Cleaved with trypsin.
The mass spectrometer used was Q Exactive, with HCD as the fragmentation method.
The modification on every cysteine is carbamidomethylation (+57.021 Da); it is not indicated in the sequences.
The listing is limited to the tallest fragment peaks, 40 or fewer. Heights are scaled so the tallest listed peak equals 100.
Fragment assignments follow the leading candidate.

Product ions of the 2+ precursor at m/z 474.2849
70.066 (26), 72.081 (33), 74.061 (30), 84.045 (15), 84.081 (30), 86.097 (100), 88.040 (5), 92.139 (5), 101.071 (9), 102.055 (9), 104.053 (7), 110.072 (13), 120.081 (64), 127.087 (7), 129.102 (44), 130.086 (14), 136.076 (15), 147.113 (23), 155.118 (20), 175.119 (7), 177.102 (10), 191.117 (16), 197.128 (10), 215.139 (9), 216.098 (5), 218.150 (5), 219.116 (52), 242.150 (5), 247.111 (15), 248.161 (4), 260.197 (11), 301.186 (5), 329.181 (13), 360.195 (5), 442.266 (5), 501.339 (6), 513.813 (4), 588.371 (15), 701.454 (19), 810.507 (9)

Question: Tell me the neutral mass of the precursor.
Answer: The expression (m/z − 1.00728) × 2 evaluates to 946.555 Da.

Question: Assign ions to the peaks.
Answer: 86.097 immonium L/I, 219.116 a(2), 129.102 y(1)-18, 72.081 immonium V, 84.081 immonium K-17, 147.113 y(1), 701.454 y(7), 588.371 y(6), 247.111 b(2), 130.086 y(1)-17, 329.181 int ISGA, 260.197 y(2), 104.053 immonium M, 501.339 y(5), 360.195 b(3), 216.098 int SGA, 242.150 int GAL

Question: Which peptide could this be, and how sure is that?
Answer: M(ox)VISGALLK (secure, 99%)